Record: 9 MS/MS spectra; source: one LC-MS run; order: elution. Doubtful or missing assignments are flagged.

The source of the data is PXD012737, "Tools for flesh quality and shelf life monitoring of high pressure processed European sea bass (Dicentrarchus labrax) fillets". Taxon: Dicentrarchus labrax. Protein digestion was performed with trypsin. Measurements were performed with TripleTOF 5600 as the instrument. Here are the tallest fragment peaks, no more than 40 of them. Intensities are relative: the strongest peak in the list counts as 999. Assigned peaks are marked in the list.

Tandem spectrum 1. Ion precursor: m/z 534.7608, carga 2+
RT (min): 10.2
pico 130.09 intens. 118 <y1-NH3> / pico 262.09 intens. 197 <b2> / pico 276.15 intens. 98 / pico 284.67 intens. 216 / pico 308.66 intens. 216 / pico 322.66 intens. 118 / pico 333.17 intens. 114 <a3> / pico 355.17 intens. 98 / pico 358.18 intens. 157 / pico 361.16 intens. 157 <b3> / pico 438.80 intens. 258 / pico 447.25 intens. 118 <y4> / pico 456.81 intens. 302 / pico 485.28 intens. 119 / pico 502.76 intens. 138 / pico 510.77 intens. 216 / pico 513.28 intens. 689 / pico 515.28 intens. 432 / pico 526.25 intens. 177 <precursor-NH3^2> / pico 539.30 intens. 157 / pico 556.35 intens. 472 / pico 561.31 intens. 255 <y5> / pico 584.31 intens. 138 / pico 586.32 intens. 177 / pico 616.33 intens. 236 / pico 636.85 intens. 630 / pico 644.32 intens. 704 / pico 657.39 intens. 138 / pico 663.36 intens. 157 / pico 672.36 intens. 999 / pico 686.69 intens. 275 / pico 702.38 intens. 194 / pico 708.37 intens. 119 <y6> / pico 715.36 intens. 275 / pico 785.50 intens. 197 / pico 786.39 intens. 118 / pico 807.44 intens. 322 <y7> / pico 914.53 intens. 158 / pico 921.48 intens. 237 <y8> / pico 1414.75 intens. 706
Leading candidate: M[Oxidation]NVFNSNVK
P(correct): 99%
Intensity explained: 17%

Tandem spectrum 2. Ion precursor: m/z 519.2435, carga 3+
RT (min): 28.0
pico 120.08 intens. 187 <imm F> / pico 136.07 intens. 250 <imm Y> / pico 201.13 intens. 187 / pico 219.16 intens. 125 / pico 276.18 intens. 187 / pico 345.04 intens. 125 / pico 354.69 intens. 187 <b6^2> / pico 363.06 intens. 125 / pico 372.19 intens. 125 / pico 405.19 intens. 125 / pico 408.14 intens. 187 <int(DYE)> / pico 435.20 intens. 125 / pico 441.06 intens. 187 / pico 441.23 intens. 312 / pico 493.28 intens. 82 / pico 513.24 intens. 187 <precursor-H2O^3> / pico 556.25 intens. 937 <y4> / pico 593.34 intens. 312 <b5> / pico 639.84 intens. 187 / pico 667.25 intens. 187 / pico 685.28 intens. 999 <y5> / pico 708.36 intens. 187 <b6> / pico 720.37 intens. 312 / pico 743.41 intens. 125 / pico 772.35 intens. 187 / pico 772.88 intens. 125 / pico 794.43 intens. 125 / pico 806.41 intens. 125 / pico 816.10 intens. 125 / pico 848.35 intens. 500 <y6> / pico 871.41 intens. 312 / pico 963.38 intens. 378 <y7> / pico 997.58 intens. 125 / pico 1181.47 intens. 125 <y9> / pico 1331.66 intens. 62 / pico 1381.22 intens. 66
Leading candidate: FKVFADYEDYMK
P(correct): 90%
Intensity explained: 54%

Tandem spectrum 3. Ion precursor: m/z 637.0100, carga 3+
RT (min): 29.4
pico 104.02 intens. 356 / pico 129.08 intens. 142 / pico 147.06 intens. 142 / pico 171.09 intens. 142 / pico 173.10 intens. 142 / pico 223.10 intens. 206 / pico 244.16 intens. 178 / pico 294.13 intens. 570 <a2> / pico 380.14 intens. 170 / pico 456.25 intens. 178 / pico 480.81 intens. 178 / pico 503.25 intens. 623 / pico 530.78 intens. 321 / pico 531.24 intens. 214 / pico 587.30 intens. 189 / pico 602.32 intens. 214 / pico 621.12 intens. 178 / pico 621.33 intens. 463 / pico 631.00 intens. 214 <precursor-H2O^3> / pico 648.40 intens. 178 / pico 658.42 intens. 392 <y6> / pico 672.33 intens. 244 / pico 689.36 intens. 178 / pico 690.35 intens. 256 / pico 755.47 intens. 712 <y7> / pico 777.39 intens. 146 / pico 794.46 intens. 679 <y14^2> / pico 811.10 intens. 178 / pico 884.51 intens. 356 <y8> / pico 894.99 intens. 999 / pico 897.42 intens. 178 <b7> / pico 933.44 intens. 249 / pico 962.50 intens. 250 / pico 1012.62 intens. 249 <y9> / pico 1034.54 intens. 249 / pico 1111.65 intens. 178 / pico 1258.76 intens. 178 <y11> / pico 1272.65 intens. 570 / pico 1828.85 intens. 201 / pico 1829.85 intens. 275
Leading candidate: C[Propionamide]FTEVFVKEPPVTITK
P(correct): 90%
Intensity explained: 30%

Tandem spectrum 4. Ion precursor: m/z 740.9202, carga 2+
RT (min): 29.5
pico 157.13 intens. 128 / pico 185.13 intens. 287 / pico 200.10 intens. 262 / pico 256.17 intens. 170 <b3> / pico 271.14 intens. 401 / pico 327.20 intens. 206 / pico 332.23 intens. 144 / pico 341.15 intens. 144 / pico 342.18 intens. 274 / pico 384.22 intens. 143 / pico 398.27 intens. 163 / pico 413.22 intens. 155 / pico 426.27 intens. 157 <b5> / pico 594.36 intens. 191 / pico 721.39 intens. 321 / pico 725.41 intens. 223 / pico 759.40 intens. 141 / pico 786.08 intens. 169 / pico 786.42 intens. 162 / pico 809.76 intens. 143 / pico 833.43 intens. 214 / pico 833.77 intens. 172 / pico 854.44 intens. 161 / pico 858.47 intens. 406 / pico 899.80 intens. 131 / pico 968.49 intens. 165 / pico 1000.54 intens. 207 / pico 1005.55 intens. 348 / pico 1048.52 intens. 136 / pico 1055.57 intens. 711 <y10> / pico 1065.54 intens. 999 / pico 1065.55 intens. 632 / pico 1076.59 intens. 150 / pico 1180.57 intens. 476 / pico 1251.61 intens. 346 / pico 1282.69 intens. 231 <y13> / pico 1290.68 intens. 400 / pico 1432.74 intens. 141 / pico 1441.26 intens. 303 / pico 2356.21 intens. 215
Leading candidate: VVGGLPDVVAIQEGK
P(correct): 60%

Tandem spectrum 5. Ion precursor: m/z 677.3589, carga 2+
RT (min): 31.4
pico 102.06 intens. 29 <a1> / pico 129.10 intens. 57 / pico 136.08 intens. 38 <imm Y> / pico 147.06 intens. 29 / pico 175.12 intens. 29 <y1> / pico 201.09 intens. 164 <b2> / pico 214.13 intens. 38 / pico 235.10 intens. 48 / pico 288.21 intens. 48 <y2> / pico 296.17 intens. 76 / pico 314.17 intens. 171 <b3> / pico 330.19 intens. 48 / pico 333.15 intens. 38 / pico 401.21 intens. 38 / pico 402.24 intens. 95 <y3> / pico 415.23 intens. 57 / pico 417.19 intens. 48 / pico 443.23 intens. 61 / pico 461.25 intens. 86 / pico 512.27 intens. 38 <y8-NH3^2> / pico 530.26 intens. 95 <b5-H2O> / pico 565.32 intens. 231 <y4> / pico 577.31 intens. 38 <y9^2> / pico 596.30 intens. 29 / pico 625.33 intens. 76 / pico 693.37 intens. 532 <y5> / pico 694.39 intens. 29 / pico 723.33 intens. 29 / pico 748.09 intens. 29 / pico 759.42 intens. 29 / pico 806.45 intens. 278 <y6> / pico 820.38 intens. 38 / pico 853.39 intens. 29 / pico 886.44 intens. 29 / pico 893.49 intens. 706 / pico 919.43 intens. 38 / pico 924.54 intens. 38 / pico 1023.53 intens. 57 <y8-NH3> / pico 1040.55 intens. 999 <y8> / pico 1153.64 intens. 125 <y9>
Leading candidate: EAIYAIQYNIR
P(correct): 99%
Intensity explained: 63%

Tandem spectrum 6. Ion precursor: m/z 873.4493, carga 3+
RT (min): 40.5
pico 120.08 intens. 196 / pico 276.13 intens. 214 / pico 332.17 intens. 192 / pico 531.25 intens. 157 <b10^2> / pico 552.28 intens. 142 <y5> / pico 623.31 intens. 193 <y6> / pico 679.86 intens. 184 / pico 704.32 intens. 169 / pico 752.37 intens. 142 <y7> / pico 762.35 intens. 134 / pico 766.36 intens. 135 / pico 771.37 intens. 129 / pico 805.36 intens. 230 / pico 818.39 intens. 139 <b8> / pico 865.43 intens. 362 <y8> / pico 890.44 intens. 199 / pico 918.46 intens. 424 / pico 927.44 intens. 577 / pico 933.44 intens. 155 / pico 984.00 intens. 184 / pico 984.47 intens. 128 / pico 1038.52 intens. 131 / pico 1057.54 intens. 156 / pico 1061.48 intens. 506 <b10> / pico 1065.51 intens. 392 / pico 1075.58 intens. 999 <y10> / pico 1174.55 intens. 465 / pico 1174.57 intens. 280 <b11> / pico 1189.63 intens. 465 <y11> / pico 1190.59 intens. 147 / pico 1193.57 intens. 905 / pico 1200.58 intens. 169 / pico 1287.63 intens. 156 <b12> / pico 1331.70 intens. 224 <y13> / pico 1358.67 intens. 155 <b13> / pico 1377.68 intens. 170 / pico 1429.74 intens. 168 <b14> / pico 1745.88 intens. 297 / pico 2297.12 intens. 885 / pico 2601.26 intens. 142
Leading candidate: DTSKGSLEDQIIAANPLLEAYGNAK
P(correct): 90%
Intensity explained: 37%

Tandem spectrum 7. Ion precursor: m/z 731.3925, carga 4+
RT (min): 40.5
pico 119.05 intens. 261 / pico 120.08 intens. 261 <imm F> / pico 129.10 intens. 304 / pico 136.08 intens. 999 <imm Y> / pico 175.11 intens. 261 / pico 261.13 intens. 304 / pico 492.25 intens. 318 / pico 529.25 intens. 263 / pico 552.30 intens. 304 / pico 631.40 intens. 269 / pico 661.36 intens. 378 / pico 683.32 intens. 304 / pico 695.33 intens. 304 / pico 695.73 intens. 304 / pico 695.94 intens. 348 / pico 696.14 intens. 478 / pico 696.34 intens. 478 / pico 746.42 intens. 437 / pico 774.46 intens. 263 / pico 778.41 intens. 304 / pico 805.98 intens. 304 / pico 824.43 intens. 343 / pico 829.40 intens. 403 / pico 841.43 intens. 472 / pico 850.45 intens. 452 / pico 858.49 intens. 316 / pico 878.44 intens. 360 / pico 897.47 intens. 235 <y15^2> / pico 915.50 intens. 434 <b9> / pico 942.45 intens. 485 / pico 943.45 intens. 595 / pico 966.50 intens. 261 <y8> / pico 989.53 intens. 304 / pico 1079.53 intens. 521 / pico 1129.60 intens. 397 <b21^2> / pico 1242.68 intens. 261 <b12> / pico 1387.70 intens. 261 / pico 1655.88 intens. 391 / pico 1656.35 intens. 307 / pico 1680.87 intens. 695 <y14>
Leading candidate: IETGRGVTTLTLPNLFKDDEGLYTLR
P(correct): 60%

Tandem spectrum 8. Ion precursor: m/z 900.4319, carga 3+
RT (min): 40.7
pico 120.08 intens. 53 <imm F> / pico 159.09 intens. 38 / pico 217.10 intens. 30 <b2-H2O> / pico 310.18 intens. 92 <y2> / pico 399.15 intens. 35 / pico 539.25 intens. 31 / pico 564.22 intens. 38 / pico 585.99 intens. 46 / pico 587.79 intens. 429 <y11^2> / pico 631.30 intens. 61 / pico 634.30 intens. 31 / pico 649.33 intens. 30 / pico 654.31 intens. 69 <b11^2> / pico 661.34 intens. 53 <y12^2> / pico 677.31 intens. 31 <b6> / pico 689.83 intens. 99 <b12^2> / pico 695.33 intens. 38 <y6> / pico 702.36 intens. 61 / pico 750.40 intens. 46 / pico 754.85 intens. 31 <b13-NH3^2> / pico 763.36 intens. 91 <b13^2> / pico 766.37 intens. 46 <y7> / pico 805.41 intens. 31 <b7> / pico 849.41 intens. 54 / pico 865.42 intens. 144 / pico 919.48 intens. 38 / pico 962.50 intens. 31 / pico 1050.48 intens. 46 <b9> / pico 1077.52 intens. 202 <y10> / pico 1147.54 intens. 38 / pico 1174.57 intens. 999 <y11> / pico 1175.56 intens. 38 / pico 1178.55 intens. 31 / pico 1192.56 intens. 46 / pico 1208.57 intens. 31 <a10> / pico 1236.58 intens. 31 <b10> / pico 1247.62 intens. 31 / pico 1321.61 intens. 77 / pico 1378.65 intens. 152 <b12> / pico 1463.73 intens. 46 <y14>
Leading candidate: FSAEEIKNMWAAFPPDVAGNVDYK
P(correct): 90%
Intensity explained: 73%

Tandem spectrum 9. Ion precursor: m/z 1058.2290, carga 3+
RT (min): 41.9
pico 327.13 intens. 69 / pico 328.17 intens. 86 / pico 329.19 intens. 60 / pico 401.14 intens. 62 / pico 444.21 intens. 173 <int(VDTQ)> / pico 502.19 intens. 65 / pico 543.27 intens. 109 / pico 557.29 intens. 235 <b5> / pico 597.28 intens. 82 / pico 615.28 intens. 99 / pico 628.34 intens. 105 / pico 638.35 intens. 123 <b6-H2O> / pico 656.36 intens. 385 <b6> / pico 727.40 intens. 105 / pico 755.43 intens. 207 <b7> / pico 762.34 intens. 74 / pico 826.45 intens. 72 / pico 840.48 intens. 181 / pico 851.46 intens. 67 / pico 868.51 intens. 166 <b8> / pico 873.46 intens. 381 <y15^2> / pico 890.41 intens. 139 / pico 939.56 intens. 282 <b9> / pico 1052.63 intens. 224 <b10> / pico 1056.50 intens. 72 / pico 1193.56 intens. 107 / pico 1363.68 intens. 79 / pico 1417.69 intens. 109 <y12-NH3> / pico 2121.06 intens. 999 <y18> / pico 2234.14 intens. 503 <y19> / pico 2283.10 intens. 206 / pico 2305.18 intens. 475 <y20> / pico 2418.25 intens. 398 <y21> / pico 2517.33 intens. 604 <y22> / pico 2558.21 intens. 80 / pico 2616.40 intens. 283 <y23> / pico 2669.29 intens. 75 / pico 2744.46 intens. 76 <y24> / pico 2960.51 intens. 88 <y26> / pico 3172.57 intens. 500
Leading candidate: LVDTQVVLALPYDTPIPGYRNNIVNTMR
P(correct): 90%
Intensity explained: 70%